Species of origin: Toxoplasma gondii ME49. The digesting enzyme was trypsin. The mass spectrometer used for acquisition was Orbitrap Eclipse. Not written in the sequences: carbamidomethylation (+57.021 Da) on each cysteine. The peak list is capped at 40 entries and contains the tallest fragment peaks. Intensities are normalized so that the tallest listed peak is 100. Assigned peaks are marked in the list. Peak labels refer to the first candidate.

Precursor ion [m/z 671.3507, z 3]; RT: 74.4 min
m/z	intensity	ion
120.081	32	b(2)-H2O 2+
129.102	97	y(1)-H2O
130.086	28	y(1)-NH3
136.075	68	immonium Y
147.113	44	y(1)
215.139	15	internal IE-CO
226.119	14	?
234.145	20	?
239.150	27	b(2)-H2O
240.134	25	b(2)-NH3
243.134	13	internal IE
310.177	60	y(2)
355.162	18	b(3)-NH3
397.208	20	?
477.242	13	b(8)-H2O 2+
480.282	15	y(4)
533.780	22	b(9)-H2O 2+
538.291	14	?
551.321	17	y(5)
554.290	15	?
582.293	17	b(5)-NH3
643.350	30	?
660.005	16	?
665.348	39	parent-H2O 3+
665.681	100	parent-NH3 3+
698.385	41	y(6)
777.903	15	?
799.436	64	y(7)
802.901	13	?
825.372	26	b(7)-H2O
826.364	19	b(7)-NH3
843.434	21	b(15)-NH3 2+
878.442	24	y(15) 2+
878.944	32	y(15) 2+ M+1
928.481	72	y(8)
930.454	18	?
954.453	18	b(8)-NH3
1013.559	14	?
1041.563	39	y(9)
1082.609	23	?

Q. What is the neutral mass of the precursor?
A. The neutral mass is 2011.030 Da, from (m/z − 1.00728) × 3.

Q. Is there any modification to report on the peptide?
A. No, nothing to report.

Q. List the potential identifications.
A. QKDNIEDKLETFAAVYK
ID confidence: 99%

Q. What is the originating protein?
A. 40S ribosomal protein S7 (RPS7, A0A125YZ19), residues 164 to 180.

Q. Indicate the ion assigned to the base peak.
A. The peak at m/z 665.681 is assigned to parent-NH3 3+, which represents the whole peptide after loss of ammonia.